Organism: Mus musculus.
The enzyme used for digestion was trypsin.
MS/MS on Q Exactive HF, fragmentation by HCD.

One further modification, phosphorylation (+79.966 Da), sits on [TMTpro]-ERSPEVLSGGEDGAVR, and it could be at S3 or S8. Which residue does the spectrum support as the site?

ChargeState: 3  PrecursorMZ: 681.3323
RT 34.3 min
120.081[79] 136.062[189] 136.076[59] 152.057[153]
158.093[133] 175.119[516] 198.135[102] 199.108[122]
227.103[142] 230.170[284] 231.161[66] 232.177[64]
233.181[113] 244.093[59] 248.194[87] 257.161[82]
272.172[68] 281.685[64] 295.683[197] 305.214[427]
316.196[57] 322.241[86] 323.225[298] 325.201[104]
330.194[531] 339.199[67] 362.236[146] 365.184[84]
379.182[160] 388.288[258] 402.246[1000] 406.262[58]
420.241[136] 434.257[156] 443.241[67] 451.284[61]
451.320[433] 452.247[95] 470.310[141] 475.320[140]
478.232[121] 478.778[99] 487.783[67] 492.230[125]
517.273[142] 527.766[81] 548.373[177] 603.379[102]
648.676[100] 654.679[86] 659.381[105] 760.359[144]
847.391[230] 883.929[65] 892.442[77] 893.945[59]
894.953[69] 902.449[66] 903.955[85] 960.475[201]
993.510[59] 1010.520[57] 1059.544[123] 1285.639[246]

Modification site S3, peptide [TMTpro]-ERS[Phospho]PEVLSGGEDGAVR. A fit to y9 at 847.391, y10 at 960.475 and y13 at 1285.639 is obtained with S3 and not with S8.

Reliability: 0.99
Identified fragments: y1-NH3 (158.09), y1 (175.12), internal PE-CO (199.11), internal PE (227.10), internal GGE (244.09), y2-NH3 (257.16), b2 2+ (295.68), intact tag (305.21), b3-H3PO4 2+ (330.19), b3 2+ (379.18), y4 (402.25), a1 (406.26), b1 (434.26), b5-H3PO4 2+ (443.24), b5 2+ (492.23), y5 (517.27), precursor-H3PO4 3+ (648.68), b3-H3PO4 (659.38), y8 (760.36), y9 (847.39), y10 (960.48), y11 (1059.54), y13 (1285.64)